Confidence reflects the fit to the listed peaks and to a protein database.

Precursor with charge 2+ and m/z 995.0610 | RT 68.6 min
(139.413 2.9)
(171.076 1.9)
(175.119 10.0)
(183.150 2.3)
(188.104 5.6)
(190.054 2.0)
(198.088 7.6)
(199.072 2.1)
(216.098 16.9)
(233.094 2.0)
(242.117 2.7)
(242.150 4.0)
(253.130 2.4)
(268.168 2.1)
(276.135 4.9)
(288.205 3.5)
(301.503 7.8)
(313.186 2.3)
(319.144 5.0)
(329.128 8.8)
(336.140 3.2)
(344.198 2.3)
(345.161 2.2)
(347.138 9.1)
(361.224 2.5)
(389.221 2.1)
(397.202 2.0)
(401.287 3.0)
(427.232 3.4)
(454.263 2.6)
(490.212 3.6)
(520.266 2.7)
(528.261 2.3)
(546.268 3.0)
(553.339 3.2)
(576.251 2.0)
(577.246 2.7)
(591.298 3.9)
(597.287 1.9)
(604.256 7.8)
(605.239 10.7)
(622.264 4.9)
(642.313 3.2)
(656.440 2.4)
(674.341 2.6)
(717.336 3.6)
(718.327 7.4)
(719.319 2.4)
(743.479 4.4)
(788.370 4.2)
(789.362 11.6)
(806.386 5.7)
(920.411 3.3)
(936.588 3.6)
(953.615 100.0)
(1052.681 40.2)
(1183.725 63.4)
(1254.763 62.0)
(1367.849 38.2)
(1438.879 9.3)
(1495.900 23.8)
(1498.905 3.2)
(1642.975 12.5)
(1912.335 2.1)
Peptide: NTMFGALAMVPLSGVVLLR
Confidence in the match: firm
Other possibilities: none close
Chemical formula: C90H153N23O23S2; Share of listed intensity explained: 87%; Cleavages seen: 14 of 18; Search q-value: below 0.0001; Protein match: Cytochrome bc1 complex Rieske iron-sulfur subunit (OGH68_09435, A0ABY6I6T7); Position in protein: 172-190; Organism: Streptomyces peucetius; Measured neutral mass: 1988.107 Da
Peak identities:
175.119 y(1)
288.205 y(2)
401.287 y(3)
656.440 y(6)
743.479 y(7)
953.615 y(9)
1052.681 y(10)
1183.725 y(11)
1254.763 y(12)
1367.849 y(13)
1438.879 y(14)
1495.900 y(15)
1642.975 y(16)
216.098 b(2)
347.138 b(3)
622.264 b(6)
806.386 b(8)
936.588 y(9)-NH3
198.088 b(2)-H2O
199.072 b(2)-NH3
329.128 b(3)-H2O
604.256 b(6)-H2O
605.239 b(6)-NH3
717.336 b(7)-H2O
718.327 b(7)-NH3
788.370 b(8)-H2O
789.362 b(8)-NH3
188.104 a(2)
319.144 a(3)
233.094 internal TM
242.150 internal GAL
276.135 internal FGA
313.186 internal GALA
336.140 internal MFG
389.221 internal FGAL
454.263 internal PLSGV

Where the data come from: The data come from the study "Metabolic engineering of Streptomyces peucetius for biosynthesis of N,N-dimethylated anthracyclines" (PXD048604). The sample comes from Streptomyces peucetius subsp. caesius. Proteolysis was carried out with trypsin. The spectra come from Q Exactive HF, and fragmentation was by HCD.